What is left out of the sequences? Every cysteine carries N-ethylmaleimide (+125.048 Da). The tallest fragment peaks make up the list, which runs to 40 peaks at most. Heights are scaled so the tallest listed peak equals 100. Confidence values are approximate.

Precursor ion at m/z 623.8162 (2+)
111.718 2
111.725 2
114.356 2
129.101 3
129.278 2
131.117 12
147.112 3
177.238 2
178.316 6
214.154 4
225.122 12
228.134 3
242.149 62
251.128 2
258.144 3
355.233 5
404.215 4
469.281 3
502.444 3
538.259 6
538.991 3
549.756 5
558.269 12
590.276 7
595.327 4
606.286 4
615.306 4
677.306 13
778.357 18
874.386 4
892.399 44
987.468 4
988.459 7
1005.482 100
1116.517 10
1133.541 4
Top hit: IQINTSGEEQK (confidence 0.99)
PTMs: none | Elemental formula: C51H87N15O21 | Precursor error: -1.8 ppm | Intensity explained: 85% | Neutral mass: 1245.618 Da | Cleavage: one end was not made by the enzyme | Order not shown by the fragments: G7-E8, E9-Q10
Peak identities: 1005.482 -> y9, 242.149 -> b2, 892.399 -> y8, 778.357 -> y7, 677.306 -> y6, 225.122 -> b2-NH3, 558.269 -> y10-H2O²⁺, 1116.517 -> y10-NH3, 988.459 -> y9-NH3, 590.276 -> y5, 355.233 -> b3, 1133.541 -> y10, 404.215 -> y3, 874.386 -> y8-H2O, 987.468 -> y9-H2O, 615.306 -> precursor-NH3²⁺, 214.154 -> a2, 129.101 -> y1-H2O, 258.144 -> y2-NH3, 228.134 -> internal-IN, 147.112 -> y1

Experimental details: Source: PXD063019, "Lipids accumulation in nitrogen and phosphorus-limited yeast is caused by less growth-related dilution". Species in the dataset: Yarrowia lipolytica and Rhodotorula toruloides. Experimental condition: strain: IFO0880; material: cells; method: label-free data-dependent acquisition, Orbitrap Fusion Lumos. The proteins underwent trypsin digestion. Precursor fragmentation: HCD.